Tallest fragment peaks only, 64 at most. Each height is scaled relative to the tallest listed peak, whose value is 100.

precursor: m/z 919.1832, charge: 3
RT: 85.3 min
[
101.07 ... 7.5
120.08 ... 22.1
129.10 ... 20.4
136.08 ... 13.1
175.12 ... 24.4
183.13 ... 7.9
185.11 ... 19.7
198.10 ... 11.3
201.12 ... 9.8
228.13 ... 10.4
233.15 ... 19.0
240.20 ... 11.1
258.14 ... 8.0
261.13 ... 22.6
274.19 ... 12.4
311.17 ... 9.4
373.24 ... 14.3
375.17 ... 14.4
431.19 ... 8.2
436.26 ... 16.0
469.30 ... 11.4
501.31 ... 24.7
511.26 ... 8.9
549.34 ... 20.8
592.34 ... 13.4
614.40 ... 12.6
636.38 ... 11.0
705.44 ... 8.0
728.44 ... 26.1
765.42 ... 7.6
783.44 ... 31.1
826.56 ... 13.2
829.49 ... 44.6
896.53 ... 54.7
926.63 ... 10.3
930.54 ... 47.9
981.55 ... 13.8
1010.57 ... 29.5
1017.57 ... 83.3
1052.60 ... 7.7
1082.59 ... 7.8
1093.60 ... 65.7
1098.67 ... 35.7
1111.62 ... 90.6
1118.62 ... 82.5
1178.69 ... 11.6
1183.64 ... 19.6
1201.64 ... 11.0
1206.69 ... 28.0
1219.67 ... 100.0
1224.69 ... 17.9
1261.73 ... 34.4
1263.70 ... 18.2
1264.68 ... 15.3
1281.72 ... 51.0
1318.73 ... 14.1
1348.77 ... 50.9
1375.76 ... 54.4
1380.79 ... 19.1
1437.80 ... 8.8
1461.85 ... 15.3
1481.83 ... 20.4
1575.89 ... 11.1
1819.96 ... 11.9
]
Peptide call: GVPPGAILSFINTLGVTTSTTNIQVVR
Probability correct: 0.98
Molecular formula: C123H207N33O38 | Error: -0.1 ppm | Stretches of unproven order: G1-I7, S9-I11, N12-L14, Q24-V25
Annotated peaks: 101.07 Imm-Q, 120.08 Imm-F, 175.12 y1, 228.13 int. IN, 274.19 y2, 436.26 int. PPGAI, 501.31 y4, 549.34 int. PPGAIL, 592.34 b7, 614.40 y5, 705.44 b8, 728.44 y6, 829.49 y7, 930.54 y8, 1017.57 y9, 1052.60 b11, 1082.59 y20 2+, 1118.62 y10, 1219.67 y11, 1318.73 y12, 1375.76 y13, 1380.79 b14, 1437.80 b15

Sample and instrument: Digested with trypsin.